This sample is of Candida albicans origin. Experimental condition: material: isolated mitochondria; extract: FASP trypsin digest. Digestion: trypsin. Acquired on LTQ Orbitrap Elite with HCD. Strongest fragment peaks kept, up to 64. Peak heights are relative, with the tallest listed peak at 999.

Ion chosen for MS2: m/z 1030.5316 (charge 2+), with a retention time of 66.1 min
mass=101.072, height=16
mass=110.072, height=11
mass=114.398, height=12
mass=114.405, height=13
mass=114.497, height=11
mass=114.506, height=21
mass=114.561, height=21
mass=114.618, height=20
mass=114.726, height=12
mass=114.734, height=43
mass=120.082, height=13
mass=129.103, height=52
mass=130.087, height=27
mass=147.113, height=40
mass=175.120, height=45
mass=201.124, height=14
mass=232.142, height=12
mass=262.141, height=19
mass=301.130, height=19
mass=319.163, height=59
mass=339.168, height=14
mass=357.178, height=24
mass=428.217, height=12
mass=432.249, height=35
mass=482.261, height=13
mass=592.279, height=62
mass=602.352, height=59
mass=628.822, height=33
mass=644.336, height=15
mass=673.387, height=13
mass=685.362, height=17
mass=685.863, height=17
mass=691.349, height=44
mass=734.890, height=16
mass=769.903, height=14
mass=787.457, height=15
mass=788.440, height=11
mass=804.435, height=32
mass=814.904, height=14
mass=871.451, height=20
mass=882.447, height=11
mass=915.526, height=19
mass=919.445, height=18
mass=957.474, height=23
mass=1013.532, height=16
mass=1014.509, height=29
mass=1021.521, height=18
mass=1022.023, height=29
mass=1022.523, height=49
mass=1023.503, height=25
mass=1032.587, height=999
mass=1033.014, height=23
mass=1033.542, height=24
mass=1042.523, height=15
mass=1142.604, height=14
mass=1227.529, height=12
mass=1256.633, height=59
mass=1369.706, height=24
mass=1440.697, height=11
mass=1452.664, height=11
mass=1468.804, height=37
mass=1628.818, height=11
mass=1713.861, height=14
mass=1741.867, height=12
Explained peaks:
m/z 147.113: y1
m/z 262.141: y2
m/z 319.163: y3
m/z 432.249: y4
m/z 592.279: y5
m/z 691.349: y6
m/z 804.435: y7
m/z 919.445: y8
m/z 644.336: b5
m/z 871.451: b7
m/z 1042.523: b9
m/z 1256.633: b11
m/z 628.822: b11²⁺
m/z 1369.706: b12
m/z 685.362: b12²⁺
m/z 1468.804: b13
m/z 734.890: b13²⁺
m/z 1628.818: b14
m/z 814.904: b14²⁺
m/z 1741.867: b15
m/z 957.474: b17²⁺
m/z 129.103: y1-H2O
m/z 130.087: y1-NH3
m/z 1021.521: precursor-H2O²⁺
m/z 1022.023: precursor-NH3²⁺
m/z 339.168: int. ELN-H2O
m/z 357.178: int. ELN
m/z 685.863: b12²⁺ iso1
m/z 1022.523: precursor-NH3²⁺ iso1
Candidate sequences: {"KRTEELNGNVDIVC[+57.0215]IGDK": 0.99}
Elemental formula: C85H146N26O31S
Mass error: +5.7 ppm
Backbone bonds with an ion: 11 of 17
From protein: ATP synthase subunit gamma (ATP3, A0A1D8PRY3)
Organism: Candida albicans
Measured neutral mass: 2059.049 Da